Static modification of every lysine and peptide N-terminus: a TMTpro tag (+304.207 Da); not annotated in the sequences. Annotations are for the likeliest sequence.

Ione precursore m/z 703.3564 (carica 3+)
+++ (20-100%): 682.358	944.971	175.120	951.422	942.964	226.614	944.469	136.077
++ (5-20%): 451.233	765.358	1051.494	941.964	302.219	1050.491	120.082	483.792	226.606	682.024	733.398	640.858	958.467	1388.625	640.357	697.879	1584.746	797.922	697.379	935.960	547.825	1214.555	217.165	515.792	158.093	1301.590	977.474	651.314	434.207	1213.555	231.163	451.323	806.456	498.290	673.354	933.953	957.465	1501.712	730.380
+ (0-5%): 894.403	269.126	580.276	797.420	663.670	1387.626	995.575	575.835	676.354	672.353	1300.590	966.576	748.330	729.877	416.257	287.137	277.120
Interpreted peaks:
175.120  y1
451.233  y3
580.276  y4
651.314  y5
765.358  y6
894.403  y7
951.422  y8
1050.491  y9
1213.555  y10
1300.590  y11
1387.626  y12
231.163  b1^2+
672.353  b9^2+
158.093  y1-NH3
287.137  y2-NH3
434.207  y3-NH3
748.330  y6-NH3
958.467  b14-H2O^2+
682.024  precursor-CH4SO^3+
120.082  immonium F
136.077  immonium Y
1051.494  y9 isotope
1214.555  y10 isotope
1301.590  y11 isotope
ID: RM(ox)ISSYVGENAEFER
Chance of being right: 99%
Matched intensity: 36%
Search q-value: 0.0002
Protein match: Succinyl-CoA:3-ketoacid coenzyme A transferase 1, mitochondrial (Oxct1, Q9D0K2)
Residues: 110-124
Order taken from the database: M2-I3, F13-E14

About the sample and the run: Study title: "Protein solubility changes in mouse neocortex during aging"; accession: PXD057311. The sample was sourced from Mus musculus. The sample: run type: fraction series; material: neocortex; fraction: basic pH fraction 54. For digestion, trypsin was used. Fragmentation was carried out by HCD, with Orbitrap Exploris 480 as the instrument.